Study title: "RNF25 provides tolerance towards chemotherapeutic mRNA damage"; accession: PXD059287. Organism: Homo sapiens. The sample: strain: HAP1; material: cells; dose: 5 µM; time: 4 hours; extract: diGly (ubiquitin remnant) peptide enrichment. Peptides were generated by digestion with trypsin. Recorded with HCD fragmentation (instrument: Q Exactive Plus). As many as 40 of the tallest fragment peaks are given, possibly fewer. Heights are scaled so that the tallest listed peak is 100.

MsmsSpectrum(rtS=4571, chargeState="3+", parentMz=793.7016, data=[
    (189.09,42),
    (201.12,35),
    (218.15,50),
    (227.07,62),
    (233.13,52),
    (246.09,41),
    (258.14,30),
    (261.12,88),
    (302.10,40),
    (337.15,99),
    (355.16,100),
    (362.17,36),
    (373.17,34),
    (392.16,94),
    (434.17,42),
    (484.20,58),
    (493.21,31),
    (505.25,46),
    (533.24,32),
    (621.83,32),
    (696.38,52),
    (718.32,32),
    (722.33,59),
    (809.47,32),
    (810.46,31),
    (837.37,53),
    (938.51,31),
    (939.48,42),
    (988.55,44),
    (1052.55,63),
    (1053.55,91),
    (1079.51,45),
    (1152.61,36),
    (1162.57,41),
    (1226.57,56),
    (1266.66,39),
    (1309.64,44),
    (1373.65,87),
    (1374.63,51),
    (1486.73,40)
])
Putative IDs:
- EDGVTPYMIFFK[GG]DGLEM[Oxidation]EK, fairly confident
PTMs: a diglycine remnant of ubiquitin on K12 and oxidation on M17; Elemental formula: C106H159N23O35S2; Monoisotopic mass: 2378.0810 Da; Precursor error: +0.8 ppm; Explained intensity: 43%; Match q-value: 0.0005; Organism: Homo sapiens; Neutral mass: 2378.083 Da
Identified fragments: 722.33 y6 | 837.37 y7 | 1079.51 y8 | 1226.57 y9 | 1373.65 y10 | 1486.73 y11 | 302.10 b3 | 258.14 y2-H2O | 1162.57 y9-CH4SO | 1309.64 y10-CH4SO | 227.07 b2-H2O | 484.20 b5-H2O | 362.17 int TPY | 373.17 int DGVT | 392.16 int PYM | 493.21 int TPYM | 505.25 int PYMI